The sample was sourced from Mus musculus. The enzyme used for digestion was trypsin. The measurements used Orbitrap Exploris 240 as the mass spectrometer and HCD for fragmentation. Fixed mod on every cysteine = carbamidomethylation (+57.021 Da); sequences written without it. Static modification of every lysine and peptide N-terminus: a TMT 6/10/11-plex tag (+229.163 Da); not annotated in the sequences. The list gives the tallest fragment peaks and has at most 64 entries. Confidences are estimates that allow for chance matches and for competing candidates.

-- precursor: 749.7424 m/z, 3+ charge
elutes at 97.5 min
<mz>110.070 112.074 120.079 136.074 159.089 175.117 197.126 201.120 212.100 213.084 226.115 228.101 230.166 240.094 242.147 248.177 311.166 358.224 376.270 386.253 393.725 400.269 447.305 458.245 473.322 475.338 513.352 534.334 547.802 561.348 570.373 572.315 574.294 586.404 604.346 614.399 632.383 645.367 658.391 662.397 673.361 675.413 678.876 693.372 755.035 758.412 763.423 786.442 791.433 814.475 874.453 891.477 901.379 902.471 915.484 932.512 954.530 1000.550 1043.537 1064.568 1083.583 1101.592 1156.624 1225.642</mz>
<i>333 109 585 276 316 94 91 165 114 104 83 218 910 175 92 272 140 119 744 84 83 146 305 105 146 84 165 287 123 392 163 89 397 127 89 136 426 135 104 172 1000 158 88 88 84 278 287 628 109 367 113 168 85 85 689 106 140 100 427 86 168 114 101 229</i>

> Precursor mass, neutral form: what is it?
In daltons, 2246.205, from (m/z − 1.00728) × 3.

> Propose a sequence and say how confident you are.
QTDVLQ(deam)QLSIQMANAK (near certain, 99%)

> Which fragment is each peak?
201.120 internal LS; 230.166 whole tag; 242.147 internal QL; 358.224 b1; 376.270 y1; 447.305 y2; 561.348 y3; 574.294 b3; 632.383 y4; 645.367 a4; 673.361 b4; 763.423 y5; 786.442 b5; 874.453 y6-NH3; 891.477 y6; 915.484 b6; 1043.537 b7; 1156.624 b8; 1225.642 b9-H2O